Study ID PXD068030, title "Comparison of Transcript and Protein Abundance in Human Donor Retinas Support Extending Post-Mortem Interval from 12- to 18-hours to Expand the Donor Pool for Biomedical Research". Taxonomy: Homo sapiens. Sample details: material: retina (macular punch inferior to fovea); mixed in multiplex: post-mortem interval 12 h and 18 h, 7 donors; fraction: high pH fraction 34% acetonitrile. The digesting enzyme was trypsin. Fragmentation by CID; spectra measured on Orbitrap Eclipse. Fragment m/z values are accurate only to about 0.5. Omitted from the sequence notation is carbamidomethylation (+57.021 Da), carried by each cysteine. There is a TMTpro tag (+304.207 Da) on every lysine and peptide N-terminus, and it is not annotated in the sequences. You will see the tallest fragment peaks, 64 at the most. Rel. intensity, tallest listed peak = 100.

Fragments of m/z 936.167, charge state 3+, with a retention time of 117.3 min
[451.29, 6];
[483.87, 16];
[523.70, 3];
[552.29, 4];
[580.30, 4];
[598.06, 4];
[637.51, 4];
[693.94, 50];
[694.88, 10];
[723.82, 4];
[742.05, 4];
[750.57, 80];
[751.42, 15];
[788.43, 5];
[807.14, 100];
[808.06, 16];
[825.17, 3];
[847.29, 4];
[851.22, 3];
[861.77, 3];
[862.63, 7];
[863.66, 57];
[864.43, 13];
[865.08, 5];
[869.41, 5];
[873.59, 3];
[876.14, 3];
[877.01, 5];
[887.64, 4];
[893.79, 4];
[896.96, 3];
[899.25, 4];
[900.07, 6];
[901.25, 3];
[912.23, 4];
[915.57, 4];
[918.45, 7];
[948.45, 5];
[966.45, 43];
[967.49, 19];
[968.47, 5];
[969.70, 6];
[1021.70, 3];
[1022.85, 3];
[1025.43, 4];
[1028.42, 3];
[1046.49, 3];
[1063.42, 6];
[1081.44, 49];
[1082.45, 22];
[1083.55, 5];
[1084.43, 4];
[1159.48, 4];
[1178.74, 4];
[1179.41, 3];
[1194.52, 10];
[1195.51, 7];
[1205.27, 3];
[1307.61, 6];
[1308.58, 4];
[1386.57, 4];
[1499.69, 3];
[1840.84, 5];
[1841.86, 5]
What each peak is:
451.29	y1+
552.29	y2+
869.41	y5+
966.45	y6+
483.87	y6++
1081.44	y7+
1194.52	y8+
1307.61	y9+
1046.49	b6+
1159.48	b7+
1386.57	b9+
693.94	b9++
1499.69	b10+
750.57	b10++
807.14	b11++
863.66	b12++
1840.84	b13+
1178.74	b18++
948.45	y6-H2O+
1063.42	y7-H2O+
1028.42	b6-H2O+
967.49	y6+ isotope
1082.45	y7+ isotope
1195.51	y8+ isotope
1308.58	y9+ isotope
1841.86	b13+ isotope
Best candidate: GYFDQMLNLILLDPSDDTK
How sure: confident, 99%
Formula: C114[13C]14H202N24[15N]4O39S
Cleavages seen: 10 of 18
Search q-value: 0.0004
Organism: Homo sapiens
Neutral mass: 2805.479 Da